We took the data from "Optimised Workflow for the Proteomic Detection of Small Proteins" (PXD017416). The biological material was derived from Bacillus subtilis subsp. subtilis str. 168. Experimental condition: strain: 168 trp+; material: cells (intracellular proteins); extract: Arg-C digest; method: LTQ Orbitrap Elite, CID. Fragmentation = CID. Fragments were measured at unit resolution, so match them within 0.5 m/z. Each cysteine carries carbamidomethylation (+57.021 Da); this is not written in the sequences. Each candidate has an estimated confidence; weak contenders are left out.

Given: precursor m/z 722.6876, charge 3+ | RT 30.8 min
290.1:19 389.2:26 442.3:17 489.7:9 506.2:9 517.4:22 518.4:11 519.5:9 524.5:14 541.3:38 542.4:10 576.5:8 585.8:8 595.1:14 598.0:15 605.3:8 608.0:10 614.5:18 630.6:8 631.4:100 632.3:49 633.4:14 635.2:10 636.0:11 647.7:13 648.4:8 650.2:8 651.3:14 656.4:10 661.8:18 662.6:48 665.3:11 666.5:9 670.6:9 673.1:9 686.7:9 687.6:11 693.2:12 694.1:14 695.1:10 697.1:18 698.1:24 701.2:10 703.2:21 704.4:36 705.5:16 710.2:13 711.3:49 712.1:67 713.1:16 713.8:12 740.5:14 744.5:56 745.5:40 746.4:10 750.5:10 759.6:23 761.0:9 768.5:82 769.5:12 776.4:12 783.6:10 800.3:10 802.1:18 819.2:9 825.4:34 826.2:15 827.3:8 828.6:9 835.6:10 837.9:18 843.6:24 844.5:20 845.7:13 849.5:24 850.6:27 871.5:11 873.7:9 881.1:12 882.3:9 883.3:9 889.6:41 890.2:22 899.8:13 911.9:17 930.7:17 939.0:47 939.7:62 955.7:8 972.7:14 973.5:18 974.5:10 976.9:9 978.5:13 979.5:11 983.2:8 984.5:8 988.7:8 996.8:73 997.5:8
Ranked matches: {"AMAKQYGVESQ[+0.9840]EVLNQVDR": "40%", "AMAKQYGVESQEVLN[+0.9840]QVDR": "40%"}
Labelled peaks under the best match:
| m/z | ion |
|---|---|
| 290.1 | y2 |
| 389.2 | y3 |
| 517.4 | y4 |
| 595.1 | y10^2 |
| 598.0 | b11^2 |
| 631.4 | y5 |
| 632.3 | y5 13C |
| 662.6 | b12^2 |
| 712.1 | b13^2 |
| 744.5 | y6 |
| 768.5 | b14^2 |
| 825.4 | b15^2 |
| 843.6 | y7 |
| 849.5 | b8 |
| 889.6 | b16^2 |
| 939.0 | b17^2 |
| 955.7 | y8-NH3 |
| 972.7 | y8 |
| 978.5 | b9 |
| 996.8 | b18^2 |